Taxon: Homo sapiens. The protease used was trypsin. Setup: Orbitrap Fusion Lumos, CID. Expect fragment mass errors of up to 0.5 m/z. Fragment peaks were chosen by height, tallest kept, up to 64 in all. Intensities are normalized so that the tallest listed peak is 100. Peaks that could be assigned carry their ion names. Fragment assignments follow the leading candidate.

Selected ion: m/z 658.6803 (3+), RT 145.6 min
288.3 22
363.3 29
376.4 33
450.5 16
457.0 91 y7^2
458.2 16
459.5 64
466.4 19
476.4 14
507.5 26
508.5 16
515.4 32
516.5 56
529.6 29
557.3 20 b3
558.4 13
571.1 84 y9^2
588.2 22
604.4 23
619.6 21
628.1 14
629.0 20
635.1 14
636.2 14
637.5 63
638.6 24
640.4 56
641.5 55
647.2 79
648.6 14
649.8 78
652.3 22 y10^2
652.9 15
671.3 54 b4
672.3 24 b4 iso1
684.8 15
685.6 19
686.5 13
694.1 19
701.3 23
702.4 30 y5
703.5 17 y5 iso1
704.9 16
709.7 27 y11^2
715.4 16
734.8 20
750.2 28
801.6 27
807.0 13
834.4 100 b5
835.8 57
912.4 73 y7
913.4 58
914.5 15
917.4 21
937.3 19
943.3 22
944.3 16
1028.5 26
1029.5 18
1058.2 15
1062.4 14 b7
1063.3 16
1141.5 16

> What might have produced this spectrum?
(+229.16)-VLDNYPMPIGHFWR [0.99]

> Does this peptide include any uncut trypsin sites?
No missed sites.

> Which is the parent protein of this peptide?
Matrix metalloproteinase-15 (MMP15, P51511), residues 400 to 413.

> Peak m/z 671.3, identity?
At m/z 671.3 the ion is b4, which denotes the first 4 residues (VLDN), charge 1+.

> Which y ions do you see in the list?
y5, y7, y9, y10 and y11.